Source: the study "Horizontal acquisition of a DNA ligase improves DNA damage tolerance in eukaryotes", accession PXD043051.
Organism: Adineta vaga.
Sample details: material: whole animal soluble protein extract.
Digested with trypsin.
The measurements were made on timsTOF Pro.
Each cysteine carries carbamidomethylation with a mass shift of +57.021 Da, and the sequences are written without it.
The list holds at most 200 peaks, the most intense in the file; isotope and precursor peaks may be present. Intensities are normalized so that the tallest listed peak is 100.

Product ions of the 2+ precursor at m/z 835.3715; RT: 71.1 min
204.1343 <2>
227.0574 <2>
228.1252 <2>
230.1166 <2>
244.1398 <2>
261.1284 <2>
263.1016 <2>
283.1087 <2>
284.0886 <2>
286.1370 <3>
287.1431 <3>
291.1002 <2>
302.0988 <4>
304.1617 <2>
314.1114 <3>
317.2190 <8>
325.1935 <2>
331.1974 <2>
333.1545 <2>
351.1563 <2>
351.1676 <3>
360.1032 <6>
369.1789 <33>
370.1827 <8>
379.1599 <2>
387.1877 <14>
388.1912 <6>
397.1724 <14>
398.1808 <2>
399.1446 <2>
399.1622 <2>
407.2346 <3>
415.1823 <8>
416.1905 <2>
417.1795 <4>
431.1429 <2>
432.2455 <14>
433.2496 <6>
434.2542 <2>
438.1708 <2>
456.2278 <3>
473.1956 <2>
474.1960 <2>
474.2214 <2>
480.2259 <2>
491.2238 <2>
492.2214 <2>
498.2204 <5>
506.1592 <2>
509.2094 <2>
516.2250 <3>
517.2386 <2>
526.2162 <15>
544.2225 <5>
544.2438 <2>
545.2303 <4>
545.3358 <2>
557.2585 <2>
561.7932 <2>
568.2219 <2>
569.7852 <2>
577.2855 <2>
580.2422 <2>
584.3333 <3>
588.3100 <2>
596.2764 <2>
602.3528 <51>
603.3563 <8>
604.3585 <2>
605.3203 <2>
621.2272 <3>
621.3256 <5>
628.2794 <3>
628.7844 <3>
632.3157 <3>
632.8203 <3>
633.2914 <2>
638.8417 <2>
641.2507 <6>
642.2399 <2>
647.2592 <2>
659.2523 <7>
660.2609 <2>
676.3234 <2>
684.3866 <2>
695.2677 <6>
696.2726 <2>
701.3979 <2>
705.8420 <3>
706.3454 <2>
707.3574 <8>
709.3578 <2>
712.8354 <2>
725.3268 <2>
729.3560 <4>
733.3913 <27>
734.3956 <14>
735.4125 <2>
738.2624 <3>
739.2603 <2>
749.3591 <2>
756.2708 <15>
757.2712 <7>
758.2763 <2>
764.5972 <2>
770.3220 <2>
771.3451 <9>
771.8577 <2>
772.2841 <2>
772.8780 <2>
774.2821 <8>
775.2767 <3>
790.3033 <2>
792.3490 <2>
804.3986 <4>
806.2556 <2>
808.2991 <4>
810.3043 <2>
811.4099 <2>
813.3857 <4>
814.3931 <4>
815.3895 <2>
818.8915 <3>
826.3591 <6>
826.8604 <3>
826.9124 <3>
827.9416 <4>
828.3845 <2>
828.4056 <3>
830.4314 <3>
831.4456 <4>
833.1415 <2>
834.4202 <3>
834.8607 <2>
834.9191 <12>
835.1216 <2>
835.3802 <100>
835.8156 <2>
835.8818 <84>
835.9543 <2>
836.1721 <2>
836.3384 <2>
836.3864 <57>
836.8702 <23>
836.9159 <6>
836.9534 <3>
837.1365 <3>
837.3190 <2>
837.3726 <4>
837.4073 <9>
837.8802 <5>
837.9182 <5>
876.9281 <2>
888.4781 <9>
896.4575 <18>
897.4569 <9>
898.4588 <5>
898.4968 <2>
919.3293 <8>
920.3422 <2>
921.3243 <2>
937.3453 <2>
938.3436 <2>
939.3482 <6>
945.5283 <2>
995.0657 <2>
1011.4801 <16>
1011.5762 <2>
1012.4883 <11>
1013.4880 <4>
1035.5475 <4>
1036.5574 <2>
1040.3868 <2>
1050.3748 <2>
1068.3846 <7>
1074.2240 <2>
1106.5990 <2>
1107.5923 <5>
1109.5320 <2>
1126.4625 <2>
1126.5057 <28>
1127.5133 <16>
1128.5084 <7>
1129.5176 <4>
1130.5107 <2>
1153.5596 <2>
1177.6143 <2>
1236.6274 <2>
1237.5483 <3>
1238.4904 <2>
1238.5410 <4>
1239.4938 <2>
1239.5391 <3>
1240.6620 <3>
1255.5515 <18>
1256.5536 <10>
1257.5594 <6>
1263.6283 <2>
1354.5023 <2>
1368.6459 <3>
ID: ES[Formyl]GIEDDYMGLDIGK, likely or [Formyl]-ESGIEDDYMGLDIGK, unlikely
The site of the modification is ambiguous.
Explained peaks (first sequence): 204.1343: y2, 284.0886: b3-H2O, 302.0988: b3, 317.2190: y3, 360.1032: int(EDD), 387.1877: a4, 388.1912: a4 M+1, 397.1724: b4-H2O, 415.1823: b4, 417.1795: int(MGLD), 432.2455: y4, 433.2496: y4 M+1, 434.2542: y4 M+2, 526.2162: b5-H2O, 544.2225: b5, 602.3528: y6, 603.3563: y6 M+1, 604.3585: y6 M+2, 628.2794: y11++, 628.7844: y11++ M+1, 659.2523: b6, 660.2609: b6 M+1, 733.3913: y7, 734.3956: y7 M+1, 756.2708: b7-H2O, 757.2712: b7-H2O M+1, 758.2763: b7-H2O M+2, 774.2821: b7, 826.3591: precursor-H2O++, 826.8604: precursor-H2O++ M+1, 896.4575: y8, 897.4569: y8 M+1, 898.4588: y8 M+2, 919.3293: b8-H2O, 937.3453: b8, 938.3436: b8 M+1, 1011.4801: y9, 1012.4883: y9 M+1, 1013.4880: y9 M+2, 1040.3868: a9, 1050.3748: b9-H2O, 1068.3846: b9, 1126.5057: y10, 1127.5133: y10 M+1, 1128.5084: y10 M+2, 1129.5176: y10 M+3, 1237.5483: y11-H2O, 1238.4904: b11, 1238.5410: y11-H2O M+1, 1239.4938: b11 M+1, 1239.5391: y11-H2O M+2, 1255.5515: y11, 1256.5536: y11 M+1, 1257.5594: y11 M+2, 1368.6459: y12